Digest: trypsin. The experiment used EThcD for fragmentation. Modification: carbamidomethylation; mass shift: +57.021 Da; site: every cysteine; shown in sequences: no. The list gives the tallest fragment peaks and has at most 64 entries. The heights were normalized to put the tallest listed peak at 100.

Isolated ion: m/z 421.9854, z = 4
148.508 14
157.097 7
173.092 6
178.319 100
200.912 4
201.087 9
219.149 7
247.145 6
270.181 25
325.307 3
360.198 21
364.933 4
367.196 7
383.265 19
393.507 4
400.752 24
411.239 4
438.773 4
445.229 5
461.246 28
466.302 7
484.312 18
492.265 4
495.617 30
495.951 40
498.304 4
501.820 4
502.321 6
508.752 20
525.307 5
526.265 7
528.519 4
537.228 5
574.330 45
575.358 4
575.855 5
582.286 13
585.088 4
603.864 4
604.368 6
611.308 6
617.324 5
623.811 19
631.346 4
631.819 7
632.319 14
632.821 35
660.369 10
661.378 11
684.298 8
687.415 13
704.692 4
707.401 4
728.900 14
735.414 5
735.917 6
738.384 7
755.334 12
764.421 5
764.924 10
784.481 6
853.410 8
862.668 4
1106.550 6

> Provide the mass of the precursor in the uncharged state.
Neutral mass = 4 × (m/z − 1.00728) = 1683.912 Da.

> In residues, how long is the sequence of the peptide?
15 residues in total.

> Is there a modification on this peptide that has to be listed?
No, none to report.

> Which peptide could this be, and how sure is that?
AEFDGFAKPLLLHAR (very strong)

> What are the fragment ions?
{"a2": 173.09, "b2": 201.09, "z3": 367.20, "z8²⁺": 466.30, "y13³⁺": 495.62, "y13³⁺ iso1": 495.95, "z9²⁺": 501.82, "c5": 537.23, "z10²⁺": 575.36, "z10²⁺ iso1": 575.86, "z11²⁺": 603.86, "z11²⁺ iso1": 604.37, "c12²⁺": 660.37, "z12²⁺": 661.38, "c6": 684.30, "c13²⁺": 728.90, "c7": 755.33, "c14²⁺": 764.42}

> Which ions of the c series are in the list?
c5, c6, c7, c12, c13 and c14.